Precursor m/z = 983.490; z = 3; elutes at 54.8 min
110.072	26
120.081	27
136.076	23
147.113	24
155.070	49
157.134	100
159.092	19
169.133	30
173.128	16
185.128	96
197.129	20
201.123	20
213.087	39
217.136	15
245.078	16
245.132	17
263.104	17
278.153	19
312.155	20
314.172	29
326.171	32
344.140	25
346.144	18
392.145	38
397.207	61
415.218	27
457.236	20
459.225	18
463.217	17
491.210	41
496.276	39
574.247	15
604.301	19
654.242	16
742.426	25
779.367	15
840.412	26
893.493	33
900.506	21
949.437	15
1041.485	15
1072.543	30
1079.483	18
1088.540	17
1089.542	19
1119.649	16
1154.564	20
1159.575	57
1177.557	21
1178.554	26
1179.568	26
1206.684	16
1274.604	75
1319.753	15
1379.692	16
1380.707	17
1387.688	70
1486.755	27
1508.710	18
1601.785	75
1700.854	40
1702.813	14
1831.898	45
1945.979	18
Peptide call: ALETVFDEVIMVDVLDSGDSAHLTLMK
Reliability: 99%
Modifications: none
Intensity explained: 62%
Backbone bonds with an ion: 15 of 26
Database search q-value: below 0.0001
Source protein: glycogenin glucosyltransferase (GYG1, A0A3Q1M6X0)
Species: Bos taurus
Fragment ions: a2 157.13, b2 185.13, y12 1274.60, y15 1601.79, y13 1387.69, b4-H2O 397.21, y11 1159.58, y17 1831.90, internal VFDE 491.21, y16 1700.85, b5-H2O 496.28, internal FDE 392.15, y10 1072.54, b3 314.17, y14 1486.76, Imm-F 120.08, b4 415.22, Imm-H 110.07, y6 742.43, y1 147.11, y8 900.51, internal TV 201.12, y2 278.15, internal IMVD 459.23, internal MVD 346.14, internal IM 245.13, internal TVFD 463.22, internal FD 263.10, internal TV-CO 173.13, internal DE 245.08, internal IM-CO 217.14

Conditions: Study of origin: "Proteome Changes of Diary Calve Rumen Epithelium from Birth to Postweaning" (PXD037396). The material is from Bos taurus. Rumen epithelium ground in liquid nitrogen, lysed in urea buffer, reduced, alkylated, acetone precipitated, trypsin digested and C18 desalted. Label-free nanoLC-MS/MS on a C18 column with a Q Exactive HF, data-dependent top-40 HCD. Sample details: strain: Holstein; material: rumen epithelium. The proteins underwent trypsin digestion. The measurements used Q Exactive HF as the mass spectrometer and HCD for fragmentation.